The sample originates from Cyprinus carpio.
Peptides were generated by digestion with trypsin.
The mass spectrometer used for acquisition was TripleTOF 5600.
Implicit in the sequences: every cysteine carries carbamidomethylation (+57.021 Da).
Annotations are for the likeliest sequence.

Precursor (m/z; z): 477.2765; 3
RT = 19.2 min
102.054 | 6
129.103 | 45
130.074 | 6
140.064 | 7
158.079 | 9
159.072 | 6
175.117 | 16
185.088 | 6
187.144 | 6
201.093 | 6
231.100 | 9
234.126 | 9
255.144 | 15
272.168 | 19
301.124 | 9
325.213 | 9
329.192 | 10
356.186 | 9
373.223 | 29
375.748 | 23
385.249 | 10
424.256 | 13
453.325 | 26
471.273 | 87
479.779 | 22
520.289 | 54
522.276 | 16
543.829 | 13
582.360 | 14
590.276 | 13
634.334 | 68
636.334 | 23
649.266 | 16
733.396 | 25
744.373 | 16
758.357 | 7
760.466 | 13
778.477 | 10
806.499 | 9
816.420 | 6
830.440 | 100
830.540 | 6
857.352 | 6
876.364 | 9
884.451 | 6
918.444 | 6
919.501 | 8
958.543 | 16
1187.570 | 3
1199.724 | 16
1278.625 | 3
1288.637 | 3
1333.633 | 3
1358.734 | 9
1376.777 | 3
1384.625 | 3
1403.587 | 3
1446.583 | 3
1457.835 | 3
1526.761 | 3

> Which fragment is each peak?
175.117 y1 +R, 272.168 y2 +P, 373.223 y3 +T, 520.289 y4 +F, 634.334 y5 +N, 733.396 y6 +V, 830.440 y7 +P, 958.543 y8 +K, 479.779 y8++, 543.829 y9++ +K, 1199.724 y10 +I, 231.100 b2 +ET, 255.144 y2-NH3, 356.186 y3-NH3, 582.360 b5-H2O, 778.477 b7-H2O, 102.054 a1, 471.273 parent-H2O+++

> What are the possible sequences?
ETIKKPVNFTPR
Estimated confidence: near certain
Alternatives: nothing close

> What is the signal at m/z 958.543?
You are looking at y8 at m/z 958.543, which corresponds to the last 8 residues (KPVNFTPR), charge 1+.

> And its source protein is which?
protein-glutamine gamma-glutamyltransferase (tgm5l, A0A9Q9WD88), residues 649 to 660; it is shared, with other genes numbering 2.